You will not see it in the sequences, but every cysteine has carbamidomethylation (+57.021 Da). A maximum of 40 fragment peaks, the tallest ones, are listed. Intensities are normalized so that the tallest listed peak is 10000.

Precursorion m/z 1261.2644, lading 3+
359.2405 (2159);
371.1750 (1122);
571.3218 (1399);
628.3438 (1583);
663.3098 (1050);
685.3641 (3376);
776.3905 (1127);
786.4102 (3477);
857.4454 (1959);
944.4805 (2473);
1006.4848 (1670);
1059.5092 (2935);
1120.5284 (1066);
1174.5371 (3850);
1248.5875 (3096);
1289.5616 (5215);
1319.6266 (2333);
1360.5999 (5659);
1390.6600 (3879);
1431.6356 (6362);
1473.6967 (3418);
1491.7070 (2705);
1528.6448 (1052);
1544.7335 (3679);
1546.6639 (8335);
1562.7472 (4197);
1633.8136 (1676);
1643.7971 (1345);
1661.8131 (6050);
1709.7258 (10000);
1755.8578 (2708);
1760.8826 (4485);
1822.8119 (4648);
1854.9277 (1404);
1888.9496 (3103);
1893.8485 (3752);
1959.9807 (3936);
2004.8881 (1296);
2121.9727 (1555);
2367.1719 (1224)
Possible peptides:
1) LYRDDLTENQAATAVVQALYDAADDDSATGGPDLAR	99%
Calculated monoisotopic mass: 3780.7715 Da
Share of listed intensity explained: 94%
Bonds covered: 27 of 35
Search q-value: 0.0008
Measured neutral mass: 3780.771 Da
Residues whose order the peaks leave open: L1-D5, T7-E8, P32-D33, L34-R36
Peak annotations: 1709.7258 = y17, 1546.6639 = y16, 1431.6356 = y15, 1661.8131 = b15, 1360.5999 = y14, 1289.5616 = y13, 1822.8119 = y18, 1760.8826 = b16, 1562.7472 = b14, 1959.9807 = b18, 1390.6600 = b12, 1174.5371 = y12, 1893.8485 = y19, 1544.7335 = b14-H2O, 786.4102 = y8, 1473.6967 = b13-H2O, 685.3641 = y7, 1888.9496 = b17, 1248.5875 = b10, 1059.5092 = y11, 1491.7070 = b13, 944.4805 = y10, 1319.6266 = b11, 359.2405 = y3, 857.4454 = y9, 1633.8136 = a15, 1006.4848 = b8, 628.3438 = y6, 571.3218 = y5, 1643.7971 = b15-H2O, 2004.8881 = y20-NH3, 776.3905 = b6, 1120.5284 = b9, 1528.6448 = y16-H2O, 663.3098 = b5

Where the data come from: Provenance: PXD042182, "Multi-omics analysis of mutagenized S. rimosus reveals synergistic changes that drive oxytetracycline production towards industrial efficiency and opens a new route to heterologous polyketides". Species: Streptomyces rimosus subsp. rimosus. Conditions of this sample: material: cells. Cleaved with trypsin. The mass spectrometer used for acquisition was Q Exactive HF. The peak lists were processed by MaxQuant, which moves fragments of known charge to their 1+ m/z.